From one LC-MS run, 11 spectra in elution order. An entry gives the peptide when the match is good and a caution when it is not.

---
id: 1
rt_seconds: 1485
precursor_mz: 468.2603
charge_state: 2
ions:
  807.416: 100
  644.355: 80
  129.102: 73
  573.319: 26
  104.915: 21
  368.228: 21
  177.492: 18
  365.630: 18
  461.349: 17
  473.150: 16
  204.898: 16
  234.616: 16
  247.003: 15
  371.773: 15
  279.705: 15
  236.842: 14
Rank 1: KYAGMPIR
Estimated probability: 90%
Annotation: y3-NH3 (368.228), y5 (573.319), y6 (644.355), y7 (807.416)

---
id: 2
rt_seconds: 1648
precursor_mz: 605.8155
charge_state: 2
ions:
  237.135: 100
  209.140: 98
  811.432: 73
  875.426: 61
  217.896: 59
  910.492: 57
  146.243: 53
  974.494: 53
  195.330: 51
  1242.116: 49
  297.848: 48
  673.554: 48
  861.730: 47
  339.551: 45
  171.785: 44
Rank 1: HVVPM[Oxidation]DVIER
Estimated probability: 60%
Annotation: a2 (209.140), b2 (237.135), y7-CH4SO (811.432), y7 (875.426), y8 (974.494)

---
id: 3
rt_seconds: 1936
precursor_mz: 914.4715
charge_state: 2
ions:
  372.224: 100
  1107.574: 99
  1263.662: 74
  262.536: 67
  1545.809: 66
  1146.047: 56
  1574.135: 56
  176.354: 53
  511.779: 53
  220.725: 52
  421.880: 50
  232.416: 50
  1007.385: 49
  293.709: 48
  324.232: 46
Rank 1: GPQGPQGVAGPVGPAGEPGAK
Estimated probability: 60%
Annotation: y4 (372.224), y13 (1107.574), y15 (1263.662), y18 (1545.809)

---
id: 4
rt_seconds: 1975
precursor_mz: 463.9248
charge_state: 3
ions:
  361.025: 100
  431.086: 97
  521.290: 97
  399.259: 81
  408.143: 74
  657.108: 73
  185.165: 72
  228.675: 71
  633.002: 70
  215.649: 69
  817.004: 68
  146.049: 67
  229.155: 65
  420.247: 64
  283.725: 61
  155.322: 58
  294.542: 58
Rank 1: VLVSENNLTATTK
Estimated probability: 90%
Annotation: a2 (185.165), b4 (399.259), y4 (420.247), y5 (521.290)

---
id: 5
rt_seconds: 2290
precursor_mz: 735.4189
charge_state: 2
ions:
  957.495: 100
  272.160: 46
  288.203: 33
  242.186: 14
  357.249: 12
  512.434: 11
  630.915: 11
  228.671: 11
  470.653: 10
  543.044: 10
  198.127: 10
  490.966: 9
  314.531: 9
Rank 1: TGLLKPTELNDIR
Estimated probability: 90%
Annotation: internal-LK (242.186), b3 (272.160), y2 (288.203), y8 (957.495)

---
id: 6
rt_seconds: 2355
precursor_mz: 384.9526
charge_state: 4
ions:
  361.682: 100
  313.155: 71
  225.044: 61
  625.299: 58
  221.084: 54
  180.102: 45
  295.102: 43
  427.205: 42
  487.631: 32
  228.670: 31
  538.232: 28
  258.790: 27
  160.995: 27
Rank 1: IM[Oxidation]INDVLPPTHDR
Estimated probability: 90%
Annotation: y5²⁺ (313.155), y6²⁺ (361.682), y3 (427.205), y5 (625.299)

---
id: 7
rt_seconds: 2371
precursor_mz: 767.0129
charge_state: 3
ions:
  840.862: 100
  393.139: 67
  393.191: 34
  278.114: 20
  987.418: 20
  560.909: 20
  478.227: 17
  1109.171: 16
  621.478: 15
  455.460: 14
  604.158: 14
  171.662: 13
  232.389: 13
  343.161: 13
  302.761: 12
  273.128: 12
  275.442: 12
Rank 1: YNDIIPADHC[Carbamidomethyl]LHDVQDMSR
Estimated probability: 90%
Annotation: b2 (278.114), internal-NDI (343.161), b3 (393.139), y3 (393.191), y14²⁺ (840.862)

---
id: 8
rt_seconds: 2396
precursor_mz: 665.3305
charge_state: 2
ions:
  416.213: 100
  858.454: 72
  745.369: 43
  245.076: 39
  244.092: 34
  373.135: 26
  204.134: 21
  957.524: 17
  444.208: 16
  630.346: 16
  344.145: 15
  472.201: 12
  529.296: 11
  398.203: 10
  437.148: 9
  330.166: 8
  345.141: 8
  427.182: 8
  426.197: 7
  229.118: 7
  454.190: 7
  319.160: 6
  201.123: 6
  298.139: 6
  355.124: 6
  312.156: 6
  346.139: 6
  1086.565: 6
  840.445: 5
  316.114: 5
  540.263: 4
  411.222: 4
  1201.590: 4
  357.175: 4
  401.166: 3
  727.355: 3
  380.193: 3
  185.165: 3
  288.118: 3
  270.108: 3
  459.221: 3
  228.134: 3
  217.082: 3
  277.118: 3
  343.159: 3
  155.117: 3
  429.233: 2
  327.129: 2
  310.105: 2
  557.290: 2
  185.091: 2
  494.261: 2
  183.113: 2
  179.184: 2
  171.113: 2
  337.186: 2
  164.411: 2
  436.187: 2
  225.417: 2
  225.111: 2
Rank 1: GADEVIDTLPDGK
Estimated probability: 99%
Annotation: internal-EV-CO (201.123), y2 (204.134), internal-DT (217.082), internal-EV (229.118), b3 (244.092), internal-DE (245.076), internal-PDG (270.108), internal-IDT-H2O (312.156), internal-ADE (316.114), y3 (319.160), internal-IDT (330.166), internal-DEV (344.145), a4 (345.141), b4-H2O (355.124), b4 (373.135), y4-H2O (398.203), y4 (416.213), internal-VIDT (429.233), a5 (444.208), b5-H2O (454.190), b5 (472.201), y5 (529.296), y6 (630.346), y7-H2O (727.355), y7 (745.369), y8-H2O (840.445), y8 (858.454), y9 (957.524), y10 (1086.565), y11 (1201.590)

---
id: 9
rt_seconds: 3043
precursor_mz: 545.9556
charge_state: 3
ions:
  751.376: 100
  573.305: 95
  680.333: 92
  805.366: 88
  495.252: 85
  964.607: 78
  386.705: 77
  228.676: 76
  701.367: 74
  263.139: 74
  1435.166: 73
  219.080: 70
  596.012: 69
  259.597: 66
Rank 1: AM[Oxidation]LLGAQALANAYGQK
Estimated probability: 90%
Annotation: b2 (219.080), y4 (495.252), b6 (573.305), y6 (680.333), b7 (701.367), y7 (751.376)

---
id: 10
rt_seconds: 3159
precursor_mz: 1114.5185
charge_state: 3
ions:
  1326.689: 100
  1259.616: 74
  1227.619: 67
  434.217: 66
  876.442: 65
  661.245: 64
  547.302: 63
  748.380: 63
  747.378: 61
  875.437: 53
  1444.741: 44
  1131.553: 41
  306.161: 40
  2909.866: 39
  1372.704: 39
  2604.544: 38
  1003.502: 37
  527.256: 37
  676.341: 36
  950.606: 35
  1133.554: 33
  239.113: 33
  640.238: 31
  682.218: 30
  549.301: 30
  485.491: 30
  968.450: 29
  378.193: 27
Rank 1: SPDEMTPEEQEVAAQQQALQQQQAELQMR
Estimated probability: 90%
Annotation: y2 (306.161), y3 (434.217), y4 (547.302), b6 (661.245), y5 (676.341), y6 (747.378), y7 (875.437), y8 (1003.502), y9 (1131.553), y10 (1259.616), y11 (1372.704)

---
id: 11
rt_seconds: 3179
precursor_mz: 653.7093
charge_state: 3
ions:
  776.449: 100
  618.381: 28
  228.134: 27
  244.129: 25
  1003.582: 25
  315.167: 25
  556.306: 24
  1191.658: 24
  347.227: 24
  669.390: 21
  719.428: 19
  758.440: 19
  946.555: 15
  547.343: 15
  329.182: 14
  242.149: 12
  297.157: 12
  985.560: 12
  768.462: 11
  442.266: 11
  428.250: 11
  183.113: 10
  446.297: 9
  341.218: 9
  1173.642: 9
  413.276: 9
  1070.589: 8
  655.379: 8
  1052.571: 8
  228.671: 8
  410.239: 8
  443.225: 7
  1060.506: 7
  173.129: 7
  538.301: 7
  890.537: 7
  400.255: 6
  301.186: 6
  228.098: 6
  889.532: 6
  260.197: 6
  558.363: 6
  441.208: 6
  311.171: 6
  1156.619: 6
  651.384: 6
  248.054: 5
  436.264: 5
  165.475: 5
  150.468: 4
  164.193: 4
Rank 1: INSLQLVSTGGLGTATVSIK
Estimated probability: 99%
Annotation: b2 (228.134), internal-LQ (242.149), y2 (260.197), b3-H2O (297.157), internal-SLQ-H2O (311.171), b3 (315.167), internal-SLQ (329.182), internal-QLV (341.218), y3 (347.227), a4 (400.255), b4-H2O (410.239), b4 (428.250), y9-H2O²⁺ (436.264), internal-SLQL (442.266), internal-NSLQ (443.225), y4 (446.297), b5-H2O (538.301), y5 (547.343), b5 (556.306), y6 (618.381), b6-H2O (651.384), b6 (669.390), y7 (719.428), y8-H2O (758.440), b7 (768.462), y8 (776.449), y9 (889.532), y9 isotope (890.537), y10 (946.555), y11-H2O (985.560), y11 (1003.582), b11-H2O (1052.571), b11 (1070.589), y13-H2O (1173.642), y13 (1191.658)

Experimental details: Sample details: organism: Escherichia phage; strain: phi296; material: CsCl-purified phage particles; shiga toxin gene: absent. The protease used was trypsin. Acquired on Orbitrap Fusion Lumos with HCD.